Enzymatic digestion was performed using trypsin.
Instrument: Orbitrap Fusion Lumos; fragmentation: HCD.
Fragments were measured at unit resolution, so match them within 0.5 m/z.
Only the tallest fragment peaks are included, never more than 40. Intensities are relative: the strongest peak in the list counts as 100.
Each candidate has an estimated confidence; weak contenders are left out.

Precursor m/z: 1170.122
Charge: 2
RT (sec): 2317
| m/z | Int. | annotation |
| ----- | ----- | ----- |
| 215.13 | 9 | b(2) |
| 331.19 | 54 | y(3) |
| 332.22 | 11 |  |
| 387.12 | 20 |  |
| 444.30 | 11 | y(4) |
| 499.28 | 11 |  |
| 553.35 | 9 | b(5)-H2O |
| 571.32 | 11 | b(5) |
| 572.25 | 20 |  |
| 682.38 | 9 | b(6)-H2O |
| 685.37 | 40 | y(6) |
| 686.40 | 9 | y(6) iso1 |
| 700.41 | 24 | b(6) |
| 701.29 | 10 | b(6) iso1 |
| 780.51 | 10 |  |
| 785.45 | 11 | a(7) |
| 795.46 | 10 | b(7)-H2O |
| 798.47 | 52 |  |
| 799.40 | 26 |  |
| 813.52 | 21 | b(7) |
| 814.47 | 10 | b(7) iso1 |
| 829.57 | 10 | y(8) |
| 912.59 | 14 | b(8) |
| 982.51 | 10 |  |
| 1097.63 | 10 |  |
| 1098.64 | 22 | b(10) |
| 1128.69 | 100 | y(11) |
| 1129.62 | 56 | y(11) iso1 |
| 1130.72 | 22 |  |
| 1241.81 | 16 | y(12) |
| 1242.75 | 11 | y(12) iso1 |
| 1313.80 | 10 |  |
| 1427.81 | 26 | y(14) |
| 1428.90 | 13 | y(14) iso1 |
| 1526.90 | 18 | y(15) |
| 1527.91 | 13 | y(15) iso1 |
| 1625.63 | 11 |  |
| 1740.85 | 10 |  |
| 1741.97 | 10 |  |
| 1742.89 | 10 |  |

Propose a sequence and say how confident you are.
TLVQEEIVDAIPSDSGQLIPSK
Probability correct: 0.98
Could also be: none close

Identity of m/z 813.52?
m/z 813.52, ion b(7), the first 7 residues (TLVQEEI), charge 1+.

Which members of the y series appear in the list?
y3, y4, y6, y8, y11, y12, y14 and y15.

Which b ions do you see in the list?
b2, b5, b6, b7, b8 and b10.

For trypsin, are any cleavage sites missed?
None.